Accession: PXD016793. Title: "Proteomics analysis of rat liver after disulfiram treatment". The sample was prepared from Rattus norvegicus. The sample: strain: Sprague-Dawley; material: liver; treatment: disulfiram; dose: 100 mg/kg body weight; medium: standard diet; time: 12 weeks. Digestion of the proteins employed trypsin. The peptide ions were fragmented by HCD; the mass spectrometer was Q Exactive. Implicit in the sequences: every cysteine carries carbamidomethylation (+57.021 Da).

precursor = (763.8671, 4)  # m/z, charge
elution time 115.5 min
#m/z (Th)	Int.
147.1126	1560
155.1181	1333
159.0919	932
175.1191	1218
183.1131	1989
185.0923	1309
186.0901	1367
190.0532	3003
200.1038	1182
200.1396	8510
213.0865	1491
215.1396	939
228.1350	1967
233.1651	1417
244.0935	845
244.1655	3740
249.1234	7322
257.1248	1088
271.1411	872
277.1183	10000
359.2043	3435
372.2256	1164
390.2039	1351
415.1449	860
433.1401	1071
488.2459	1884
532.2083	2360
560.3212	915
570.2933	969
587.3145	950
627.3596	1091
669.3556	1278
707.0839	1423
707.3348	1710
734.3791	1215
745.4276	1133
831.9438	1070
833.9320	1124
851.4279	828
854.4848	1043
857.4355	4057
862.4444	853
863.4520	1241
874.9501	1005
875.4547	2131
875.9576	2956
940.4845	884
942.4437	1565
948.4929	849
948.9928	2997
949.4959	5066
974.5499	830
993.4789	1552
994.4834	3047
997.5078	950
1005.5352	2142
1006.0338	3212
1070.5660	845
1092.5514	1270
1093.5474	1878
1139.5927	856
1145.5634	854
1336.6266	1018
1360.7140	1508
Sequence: NLPDSDNEECLVHGDFKLDNIVFHPK
Posterior probability: 0.90
PTMs: only the fixed ones; Molecular formula: C134H202N36O44S; Monoisotopic mass: 3051.4396 Da; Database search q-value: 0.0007; Protein match: Acyl-CoA dehydrogenase family member 11 (Acad11, B3DMA2); Location: 206-231; Taxon: Rattus norvegicus; Neutral mass: 3051.439 Da; Order taken from the database: N1-L2, P3-V12, H13-D19, N20-I21, V22-F23
Peak assignments:
  200.1396 a2
  244.1655 y2
  228.1350 b2
  707.3348 y24 4+ iso1
  942.4437 y24 3+
  147.1126 y1
  707.0839 y24 4+
  833.9320 y14 2+
  627.3596 y5
  854.4848 y7
  1336.6266 b23 2+
  874.9501 y15-NH3 2+